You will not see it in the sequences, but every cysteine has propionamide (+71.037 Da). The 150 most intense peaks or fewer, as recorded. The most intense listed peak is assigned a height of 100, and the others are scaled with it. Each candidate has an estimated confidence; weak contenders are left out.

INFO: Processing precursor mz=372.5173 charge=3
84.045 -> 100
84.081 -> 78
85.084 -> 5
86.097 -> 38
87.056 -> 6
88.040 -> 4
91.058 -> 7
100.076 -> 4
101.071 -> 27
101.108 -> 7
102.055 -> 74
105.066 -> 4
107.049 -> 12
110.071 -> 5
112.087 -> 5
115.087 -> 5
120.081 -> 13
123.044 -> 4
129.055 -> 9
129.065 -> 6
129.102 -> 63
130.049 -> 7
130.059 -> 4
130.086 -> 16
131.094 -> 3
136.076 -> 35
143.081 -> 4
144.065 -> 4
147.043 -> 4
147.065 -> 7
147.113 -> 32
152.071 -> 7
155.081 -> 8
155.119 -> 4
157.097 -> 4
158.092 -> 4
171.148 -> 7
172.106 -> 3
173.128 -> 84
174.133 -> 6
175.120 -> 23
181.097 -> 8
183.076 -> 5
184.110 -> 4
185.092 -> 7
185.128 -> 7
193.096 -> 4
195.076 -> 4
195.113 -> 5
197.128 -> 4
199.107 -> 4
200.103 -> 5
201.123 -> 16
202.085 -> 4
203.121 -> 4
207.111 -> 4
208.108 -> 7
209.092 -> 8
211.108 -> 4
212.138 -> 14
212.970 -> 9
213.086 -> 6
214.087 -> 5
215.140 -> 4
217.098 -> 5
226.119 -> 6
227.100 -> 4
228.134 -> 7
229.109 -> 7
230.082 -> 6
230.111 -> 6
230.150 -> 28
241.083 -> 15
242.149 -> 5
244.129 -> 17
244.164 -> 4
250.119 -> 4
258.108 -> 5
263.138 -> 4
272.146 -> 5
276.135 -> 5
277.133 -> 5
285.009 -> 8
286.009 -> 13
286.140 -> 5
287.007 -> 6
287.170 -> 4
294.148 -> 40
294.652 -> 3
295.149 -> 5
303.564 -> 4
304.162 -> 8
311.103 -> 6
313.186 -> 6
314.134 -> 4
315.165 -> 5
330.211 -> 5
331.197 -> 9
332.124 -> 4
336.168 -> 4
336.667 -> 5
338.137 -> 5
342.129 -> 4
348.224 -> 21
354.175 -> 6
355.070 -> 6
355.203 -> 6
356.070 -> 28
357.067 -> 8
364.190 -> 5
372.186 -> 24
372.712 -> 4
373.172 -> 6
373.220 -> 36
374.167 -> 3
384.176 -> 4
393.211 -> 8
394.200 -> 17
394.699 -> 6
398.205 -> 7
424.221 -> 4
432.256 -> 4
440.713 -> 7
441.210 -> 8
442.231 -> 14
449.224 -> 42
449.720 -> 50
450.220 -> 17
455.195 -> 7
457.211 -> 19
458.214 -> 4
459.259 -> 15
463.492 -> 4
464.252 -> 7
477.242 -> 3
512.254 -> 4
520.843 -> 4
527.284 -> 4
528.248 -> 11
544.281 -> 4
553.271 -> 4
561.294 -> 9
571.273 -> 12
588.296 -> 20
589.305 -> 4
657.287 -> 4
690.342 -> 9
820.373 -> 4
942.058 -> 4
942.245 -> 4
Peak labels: 84.045 immonium E-H2O; 84.081 immonium K-NH3; 102.055 immonium E; 129.102 y_1-H2O; 147.113 y_1; 230.150 b_2; 101.071 immonium Q; 588.296 b_5; 457.211 y_3; 130.086 y_1-NH3; 459.259 b_4; 212.138 b_2-H2O; 442.231 b_4-NH3; 120.081 immonium F; 571.273 b_5-NH3; 528.248 y_4; 331.197 b_3; 229.109 y_3 2+; 101.108 a_1; 313.186 b_3-H2O; 286.140 b_5-NH3 2+; 85.084 immonium K-NH3 isotope; 589.305 b_5 isotope; 157.097 b_3-H2O 2+; 384.176 y_6-H2O 2+; 657.287 y_5; 458.214 y_3 isotope
First choice: KTTQEAFM[+31.9898]K 90%
Modifications: dioxidation on M8
Elemental formula: C47H78N12O17S
Precursor error: -2.5 ppm
Backbone bonds with an ion: 6 of 8
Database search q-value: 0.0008
Observed mass: 1114.530 Da

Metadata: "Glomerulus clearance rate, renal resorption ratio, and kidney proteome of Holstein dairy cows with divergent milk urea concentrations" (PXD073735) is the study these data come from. The sample is from Bos taurus. Protein cleavage by trypsin. Note that the instrument was Q Exactive HF.